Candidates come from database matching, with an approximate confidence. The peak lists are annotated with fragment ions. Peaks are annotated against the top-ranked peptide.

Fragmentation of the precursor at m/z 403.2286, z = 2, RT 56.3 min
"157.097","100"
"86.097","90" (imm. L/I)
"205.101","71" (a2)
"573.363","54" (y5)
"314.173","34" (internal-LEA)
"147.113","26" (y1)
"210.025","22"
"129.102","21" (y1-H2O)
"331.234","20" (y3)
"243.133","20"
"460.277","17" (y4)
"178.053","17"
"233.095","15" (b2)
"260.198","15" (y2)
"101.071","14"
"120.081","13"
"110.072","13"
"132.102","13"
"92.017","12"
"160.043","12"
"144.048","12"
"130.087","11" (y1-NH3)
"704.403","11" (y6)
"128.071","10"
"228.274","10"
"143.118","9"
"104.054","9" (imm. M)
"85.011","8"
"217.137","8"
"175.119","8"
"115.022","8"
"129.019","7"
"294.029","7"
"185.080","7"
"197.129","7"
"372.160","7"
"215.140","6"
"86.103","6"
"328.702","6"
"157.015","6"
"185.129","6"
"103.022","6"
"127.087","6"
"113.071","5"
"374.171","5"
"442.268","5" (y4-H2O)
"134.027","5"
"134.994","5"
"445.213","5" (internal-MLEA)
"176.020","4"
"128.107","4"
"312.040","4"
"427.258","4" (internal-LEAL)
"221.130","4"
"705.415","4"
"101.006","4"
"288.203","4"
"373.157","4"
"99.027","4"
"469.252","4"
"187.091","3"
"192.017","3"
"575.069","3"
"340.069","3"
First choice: TMLEALK
Reliability: confident
Formula: C35H64N8O11S
Monoisotopic mass: 804.4415 Da
Precursor error: +1.4 ppm
Explained intensity: 47%
Backbone bonds with an ion: 6 of 6
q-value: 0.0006
Precursor neutral mass: 804.443 Da
Order not fixed by the main ion series: none

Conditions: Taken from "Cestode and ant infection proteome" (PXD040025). The biological source of the sample is Temnothorax nylanderi. For digestion, trypsin was used. MS instrument: Q Exactive HF | fragmentation: HCD.